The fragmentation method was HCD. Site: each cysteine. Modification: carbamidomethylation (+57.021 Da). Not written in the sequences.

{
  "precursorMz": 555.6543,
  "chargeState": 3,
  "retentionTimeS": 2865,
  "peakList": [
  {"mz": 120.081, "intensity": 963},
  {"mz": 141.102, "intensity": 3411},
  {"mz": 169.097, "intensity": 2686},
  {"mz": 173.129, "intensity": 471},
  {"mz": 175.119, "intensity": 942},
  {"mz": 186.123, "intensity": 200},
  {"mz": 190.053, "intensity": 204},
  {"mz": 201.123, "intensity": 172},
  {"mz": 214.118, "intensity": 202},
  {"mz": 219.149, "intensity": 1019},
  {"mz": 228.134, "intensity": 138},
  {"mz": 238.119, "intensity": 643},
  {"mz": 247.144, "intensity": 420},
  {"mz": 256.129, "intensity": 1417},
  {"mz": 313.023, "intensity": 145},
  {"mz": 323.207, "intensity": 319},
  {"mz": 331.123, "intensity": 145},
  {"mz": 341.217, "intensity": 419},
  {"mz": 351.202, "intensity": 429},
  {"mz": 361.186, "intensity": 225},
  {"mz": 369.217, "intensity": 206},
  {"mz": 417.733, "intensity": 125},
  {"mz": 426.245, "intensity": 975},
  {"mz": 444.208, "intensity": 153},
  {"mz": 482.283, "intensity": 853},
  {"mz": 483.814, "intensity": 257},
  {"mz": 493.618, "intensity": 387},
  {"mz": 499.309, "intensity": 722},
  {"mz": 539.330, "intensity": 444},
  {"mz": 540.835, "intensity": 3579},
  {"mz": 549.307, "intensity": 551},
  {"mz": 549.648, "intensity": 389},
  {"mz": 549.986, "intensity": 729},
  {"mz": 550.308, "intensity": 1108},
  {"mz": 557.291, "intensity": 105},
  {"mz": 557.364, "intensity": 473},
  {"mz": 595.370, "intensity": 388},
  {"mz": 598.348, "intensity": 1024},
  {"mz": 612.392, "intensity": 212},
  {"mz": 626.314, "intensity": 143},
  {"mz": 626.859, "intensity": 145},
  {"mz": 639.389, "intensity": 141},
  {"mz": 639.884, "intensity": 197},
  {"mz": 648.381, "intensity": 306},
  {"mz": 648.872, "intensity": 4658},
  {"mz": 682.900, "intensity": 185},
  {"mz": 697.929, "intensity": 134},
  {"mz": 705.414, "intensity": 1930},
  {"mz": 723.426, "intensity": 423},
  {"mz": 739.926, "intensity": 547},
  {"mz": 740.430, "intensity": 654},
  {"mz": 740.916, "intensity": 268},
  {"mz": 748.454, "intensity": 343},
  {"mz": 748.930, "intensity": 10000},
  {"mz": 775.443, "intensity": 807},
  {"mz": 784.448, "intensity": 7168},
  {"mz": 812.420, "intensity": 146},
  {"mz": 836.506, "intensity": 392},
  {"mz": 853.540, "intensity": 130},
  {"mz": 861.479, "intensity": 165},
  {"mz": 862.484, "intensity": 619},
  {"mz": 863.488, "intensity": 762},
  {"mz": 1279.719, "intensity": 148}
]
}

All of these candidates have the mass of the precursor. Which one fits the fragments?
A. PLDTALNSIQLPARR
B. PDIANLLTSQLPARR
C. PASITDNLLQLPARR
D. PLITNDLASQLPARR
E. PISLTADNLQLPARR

C: PASITDNLLQLPARR.

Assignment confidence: firm, 99%
Explained peaks:
  748.930 y13++
  784.448 y14++
  648.872 y11++
  540.835 y9++
  141.102 a2
  169.097 b2
  705.414 y12++
  256.129 b3
  598.348 y10++
  175.119 y1
  482.283 y4-NH3
  775.443 y14-H2O++
  549.986 precursor-H2O+++ iso1
  499.309 y4
  740.430 y13-H2O++ iso1
  238.119 b3-H2O
  739.926 y13-H2O++
  173.129 internal SI-CO
  351.202 b4-H2O
  723.426 y6-NH3
  341.217 a4
  836.506 y7-NH3
  549.648 precursor-H2O+++
  595.370 y5-NH3
  483.814 y8++
  612.392 y5
  369.217 b4
  201.123 internal SI
  444.208 internal ITDN
  1279.719 y11-NH3
  812.420 b8
  331.123 internal TDN
  228.134 a3
  853.540 y7